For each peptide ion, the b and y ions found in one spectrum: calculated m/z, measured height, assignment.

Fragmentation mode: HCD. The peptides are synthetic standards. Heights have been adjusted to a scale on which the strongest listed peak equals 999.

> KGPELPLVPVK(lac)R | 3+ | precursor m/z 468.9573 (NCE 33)
175.12 112 y1
263.16 4 b5^2+
286.18 323 y4^2+
311.68 35 b6^2+
335.72 4 y5^2+
375.24 106 y2
412.22 21 b4
474.30 176 y3
525.30 334 b5
571.36 999 y4
622.36 42 b6
670.42 56 y5
735.44 485 b7
783.51 10 y6
834.51 52 b8
880.56 7 y7

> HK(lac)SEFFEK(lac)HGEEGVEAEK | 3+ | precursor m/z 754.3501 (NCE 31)
147.11 595 y1
276.16 200 y2
288.16 20 y5^2+
338.18 999 b2
347.19 487 y3
351.17 81 b5^2+
425.21 58 b3
474.22 8 y9^2+
476.24 272 y4
542.75 494 y10^2+
554.26 120 b4
632.33 152 y6
642.81 188 y11^2+
657.81 131 b9^2+
686.32 98 b10^2+
701.33 257 b5
707.33 49 y12^2+
750.84 129 b11^2+
761.37 168 y7
780.86 70 y13^2+
815.36 99 b12^2+
843.87 187 b13^2+
848.39 79 b6
854.40 124 y14^2+
890.41 48 y8
893.41 130 b14^2+
918.92 36 y15^2+
947.43 557 y9
957.93 246 b15^2+
962.43 475 y16^2+
977.44 269 b7
993.45 227 b16^2+
1057.97 143 b17^2+
1062.49 285 y17^2+
1084.49 280 y10
1177.55 220 b8
1284.61 70 y11
1314.61 11 b9
1413.65 10 y12
1914.85 7 b15

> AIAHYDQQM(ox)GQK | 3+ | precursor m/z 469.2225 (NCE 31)
147.11 722 y1
185.13 905 b2
256.17 23 b3
275.17 120 y2
304.15 12 y5^2+
332.19 494 y3
393.22 309 b4
400.19 345 b7^2+
464.22 40 b8^2+
479.23 577 y4
507.22 70 y8^2+
537.74 72 b9^2+
556.29 152 b5
575.75 386 y9^2+
607.29 299 y5
611.27 999 y10^2+
630.28 10 b11^2+
667.81 284 y11^2+
671.31 462 b6
735.35 137 y6
799.37 221 b7
850.37 198 y7
927.43 235 b8
1013.44 601 y8

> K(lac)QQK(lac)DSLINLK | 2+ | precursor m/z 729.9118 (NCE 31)
147.11 619 y1
260.20 391 y2
329.18 999 b2
374.24 785 y3
457.24 376 b3
487.32 372 y4
501.80 38 y8^2+
565.82 36 y9^2+
600.32 7 b9^2+
600.41 112 y5
657.36 195 b4
687.44 514 y6
772.38 28 b5
802.47 138 y7
859.42 16 b6
972.50 24 b7
1002.58 308 y8
1085.58 43 b8
1130.64 405 y9
1258.70 24 y10

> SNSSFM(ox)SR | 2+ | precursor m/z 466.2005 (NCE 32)
175.12 162 y1
202.08 999 b2
262.15 240 y2
278.63 85 y4^2+
289.11 147 b3
322.15 31 y5^2+
365.66 33 y6^2+
409.19 314 y3
556.25 672 y4
643.29 531 y5
670.25 5 b6
730.32 968 y6
844.36 24 y7

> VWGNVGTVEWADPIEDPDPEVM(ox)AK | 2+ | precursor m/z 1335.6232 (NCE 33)
147.11 100 y1
286.15 134 b2
365.19 206 y3
457.22 271 b4
464.25 216 y4
556.29 79 b5
613.31 52 b6
690.35 999 y6
902.43 629 y8
1017.46 204 y9
1146.50 97 y10
1356.64 340 y12
1471.66 97 y13
1542.70 85 y14

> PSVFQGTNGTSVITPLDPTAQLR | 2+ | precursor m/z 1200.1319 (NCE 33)
175.12 163 y1
185.09 47 b2
284.16 99 b3
288.20 21 y2
416.26 30 y3
431.23 31 b4
487.30 22 y4
559.29 35 b5
616.31 17 b6
685.40 999 y6
800.43 37 y7
831.40 35 b8
1010.56 311 y9
1076.50 21 b11
1111.61 223 y10
1224.69 124 y11
1323.76 28 y12
1410.80 76 y13
1568.86 35 y15
1682.91 47 y16
1783.95 31 y17
1840.98 45 y18

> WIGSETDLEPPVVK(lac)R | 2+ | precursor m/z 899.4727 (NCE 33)
175.12 60 y1
300.17 81 b2
357.19 30 b3
375.24 43 y2
444.22 6 b4
474.30 46 y3
573.27 11 b5
573.37 11 y4
670.42 59 y5
674.31 6 b6
767.48 999 y6
789.34 25 b7
806.43 3 y14^2+
896.52 173 y7
902.43 10 b8
1009.60 156 y8
1031.47 8 b9
1124.63 123 y9
1225.68 158 y10
1324.64 5 b12
1354.72 64 y11
1441.75 56 y12
1498.77 324 y13
1611.86 21 y14

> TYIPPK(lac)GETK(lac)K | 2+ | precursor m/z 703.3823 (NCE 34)
147.11 57 y1
265.12 639 b2
347.23 35 y2
378.20 26 b3
417.73 16 y6^2+
448.28 41 y3
466.26 181 y7^2+
514.78 999 y8^2+
634.34 73 y5
834.46 75 y6
931.51 278 y7
1028.56 949 y8
1141.65 37 y9

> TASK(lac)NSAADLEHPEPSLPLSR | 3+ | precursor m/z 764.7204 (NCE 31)
173.09 628 b2
175.12 254 y1
260.12 107 b3
385.23 175 y7^2+
402.20 272 b8^2+
460.24 195 b4
472.29 307 y4
566.81 125 y10^2+
574.28 52 b5
631.33 59 y11^2+
672.40 51 y6
687.87 259 y12^2+
697.83 36 b13^2+
732.35 88 b7
745.39 300 y13^2+
769.46 572 y7
780.90 331 y14^2+
803.39 10 b8
816.42 307 y15^2+
859.94 488 y16^2+
898.50 104 y8
916.96 991 y17^2+
918.42 45 b9
959.46 5 b18^2+
995.55 999 y9
1017.02 193 y18^2+
1031.50 8 b10
1059.52 32 b20^2+
1060.53 352 y19^2+
1132.61 239 y10
1160.54 7 b11
1261.65 110 y11
1374.74 46 y12
1489.76 5 y13
1631.84 5 y15